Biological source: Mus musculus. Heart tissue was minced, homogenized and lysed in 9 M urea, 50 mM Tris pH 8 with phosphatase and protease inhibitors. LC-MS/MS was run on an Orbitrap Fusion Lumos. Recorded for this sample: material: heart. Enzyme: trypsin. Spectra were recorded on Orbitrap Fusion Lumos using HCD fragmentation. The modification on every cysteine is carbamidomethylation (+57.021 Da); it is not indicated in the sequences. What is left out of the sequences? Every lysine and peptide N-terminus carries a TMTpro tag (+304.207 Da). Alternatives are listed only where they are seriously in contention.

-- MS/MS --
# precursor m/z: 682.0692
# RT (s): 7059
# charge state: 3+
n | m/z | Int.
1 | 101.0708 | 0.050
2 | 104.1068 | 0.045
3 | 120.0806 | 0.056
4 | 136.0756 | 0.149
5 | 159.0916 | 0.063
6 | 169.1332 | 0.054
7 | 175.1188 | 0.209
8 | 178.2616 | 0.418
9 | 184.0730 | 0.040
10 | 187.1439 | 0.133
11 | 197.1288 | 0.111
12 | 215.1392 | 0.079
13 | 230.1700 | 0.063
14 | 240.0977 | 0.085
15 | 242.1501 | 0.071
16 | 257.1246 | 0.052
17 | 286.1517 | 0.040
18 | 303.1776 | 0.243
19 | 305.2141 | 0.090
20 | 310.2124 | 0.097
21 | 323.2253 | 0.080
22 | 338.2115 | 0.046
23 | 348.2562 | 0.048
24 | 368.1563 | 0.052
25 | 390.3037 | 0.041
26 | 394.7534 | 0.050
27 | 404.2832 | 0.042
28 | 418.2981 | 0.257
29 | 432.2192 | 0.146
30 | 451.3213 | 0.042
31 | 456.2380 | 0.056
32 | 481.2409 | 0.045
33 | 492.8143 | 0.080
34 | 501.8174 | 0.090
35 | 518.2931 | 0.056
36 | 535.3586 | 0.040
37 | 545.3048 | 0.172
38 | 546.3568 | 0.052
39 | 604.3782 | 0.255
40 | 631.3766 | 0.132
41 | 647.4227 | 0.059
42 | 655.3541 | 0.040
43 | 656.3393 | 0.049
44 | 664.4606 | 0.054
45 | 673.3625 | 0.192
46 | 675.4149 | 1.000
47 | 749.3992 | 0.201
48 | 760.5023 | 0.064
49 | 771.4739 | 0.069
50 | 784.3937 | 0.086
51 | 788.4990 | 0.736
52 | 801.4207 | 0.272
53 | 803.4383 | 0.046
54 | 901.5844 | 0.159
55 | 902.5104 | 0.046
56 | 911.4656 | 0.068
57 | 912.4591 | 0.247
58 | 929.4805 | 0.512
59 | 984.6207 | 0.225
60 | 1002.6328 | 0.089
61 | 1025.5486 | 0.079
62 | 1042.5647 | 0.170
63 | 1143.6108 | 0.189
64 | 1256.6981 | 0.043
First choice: LWALLTIQQQLEQR
How sure: secure
Also possible: nothing close
Modified residues: only the fixed ones
Molecular formula: C87[13C]7H155N23[15N]2O25
Calculated mass: 2043.1801 Da
Intensity explained: 73%
Bond coverage: 13 of 13
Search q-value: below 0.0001
From protein: Inter alpha-trypsin inhibitor, heavy chain 4 (Itih4, A6X935)
Order not fixed by the main ion series: none
Fragment matches: {"y1": 175.1188, "y2": 303.1776, "y3": 432.2192, "y4": 545.3048, "y5": 673.3625, "y6": 801.4207, "y7": 929.4805, "y8": 1042.5647, "y9": 1143.6108, "y10": 1256.6981, "b1": 418.2981, "b2": 604.3782, "b3": 675.4149, "b4": 788.4990, "b5": 901.5844, "b6": 1002.6328, "y2-NH3": 286.1517, "y5-H2O": 655.3541, "y5-NH3": 656.3393, "y6-NH3": 784.3937, "y7-H2O": 911.4656, "y7-NH3": 912.4591, "y7-H2O^2+": 456.2380, "b6-H2O": 984.6207, "a1": 390.3037, "a3": 647.4227, "a4": 760.5023, "int LT-CO": 187.1439, "int LT-H2O": 197.1288, "int LT": 215.1392, "int IQ": 242.1501, "int QQ": 257.1246, "imm(Q)": 101.0708, "imm(W)": 159.0916, "tag ion": 305.2141}